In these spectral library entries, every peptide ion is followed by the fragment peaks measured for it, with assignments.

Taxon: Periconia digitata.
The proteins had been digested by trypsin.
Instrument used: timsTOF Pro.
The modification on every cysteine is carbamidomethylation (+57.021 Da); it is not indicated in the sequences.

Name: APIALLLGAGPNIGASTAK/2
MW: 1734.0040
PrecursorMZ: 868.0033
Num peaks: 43
325.2180 11
353.2170 34 b4
395.2600 18
438.3020 13
466.3000 114 b5
480.3450 29
482.3380 12
508.3400 28
510.2630 12
510.3520 11
534.2900 36 y6
551.3870 46 a6
579.3800 137 b6
621.4360 23 int. PIALLL
636.4030 38
647.4400 41
664.4750 21 a7
678.4500 20
680.3320 12
691.9120 18 y15^2+
692.4660 216 b7
707.4280 37
736.4700 13
739.4820 11
749.4910 97 b8
751.3920 13
792.5250 26
802.5180 12 b9-H2O
820.5250 175 b9
858.4760 119 y9
870.5200 11
877.5500 96 b10
915.4870 278 y10
986.5220 101 y11
1043.5430 487 y12
1156.6310 165 y13
1201.7310 16 b13
1269.7140 106 y14
1382.7990 25 y15
1453.8380 27 y16
1716.9480 68
1735.0040 999 precursor
1737.5560 15
Assignment confidence: almost certain

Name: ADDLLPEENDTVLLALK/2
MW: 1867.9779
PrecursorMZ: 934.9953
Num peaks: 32
302.0950 35 b3
344.1370 12
369.1670 10
372.1380 17
387.1820 59 a4
397.1680 22 b4-H2O
415.1780 178 b4
439.2210 16
483.2420 22
500.2650 142 a5
510.2520 39 b5-H2O
528.2600 435 b5
601.3050 11
625.3040 18 b6
662.8490 13 y12-NH3^2+
671.8610 13
672.3610 29
727.9000 16 y13^2+
728.4060 101
754.3520 15 b7
757.5190 12 y7
841.9560 14 y15^2+
904.9640 10
986.5870 18 y9
1115.6169 42 y10
1197.5861 10
1244.6500 19 y11
1323.7050 18 y12-H2O
1341.7230 999 y12
1454.8040 36 y13
1850.9360 25
1868.9709 346 precursor
Assignment confidence: almost certain

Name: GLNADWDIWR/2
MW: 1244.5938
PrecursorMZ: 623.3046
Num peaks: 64
267.1430 82 b3-H2O
302.1110 52 int. DW
361.1920 136 y2
442.1730 97
467.2340 129
474.2770 210 y3
488.2500 66
500.2160 99
501.7770 80
511.2500 131
524.7400 153
529.2420 206 y8-H2O^2+
539.2440 172
543.2890 128
551.2420 105
573.2190 189
578.3180 81
583.2830 82
588.2820 125
589.3050 311 y4
599.3000 71
602.2770 128
607.2820 129
615.2910 199
633.3560 101
638.3520 129
645.3470 127
689.3910 89
698.3050 142
736.3000 50
751.2510 134
751.3590 89
756.2540 93
775.3810 764 y5
778.9130 190
783.4720 142
813.3920 111
850.3840 109
876.5390 153
885.4790 87
886.4090 104
890.4090 935 y6
903.4220 108
917.4700 118
943.4370 77 y7-H2O
956.2740 99
961.4530 999 y7
971.4300 217
973.4200 71
986.4390 45
988.4850 84
989.4880 87
1017.3990 71
1026.3960 44
1027.3920 197
1041.4170 51
1058.4680 180 y8-NH3
1075.4890 722 y8
1080.5250 90
1100.5530 67
1105.4790 81
1130.3870 160
1166.4740 350
1228.5710 588
Assignment confidence: almost certain

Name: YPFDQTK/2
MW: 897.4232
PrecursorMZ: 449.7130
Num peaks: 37
340.1940 11
358.2060 26 y3-H2O
359.1850 12 y6-H2O^2+
360.1630 30
368.6850 20
369.1890 33
376.2150 38 y3
377.1810 14
391.1600 12 int. FDQ
432.6930 12
460.2200 13
474.2160 25 y4-NH3
488.2080 79
491.2420 82 y4
492.2330 15
502.2080 11
532.2880 14
560.3020 34
571.2460 55
589.2530 40
607.2600 12
620.3030 81 y5-H2O
638.3090 603 y5
667.3160 12
685.3920 11
686.3440 10
687.3560 24
707.3010 11
717.3500 74 y6-H2O
735.3620 999 y6
753.3110 41
770.3280 16
801.3970 16
838.2920 17
945.4400 20
1047.4580 10
1207.5160 15
Assignment confidence: almost certain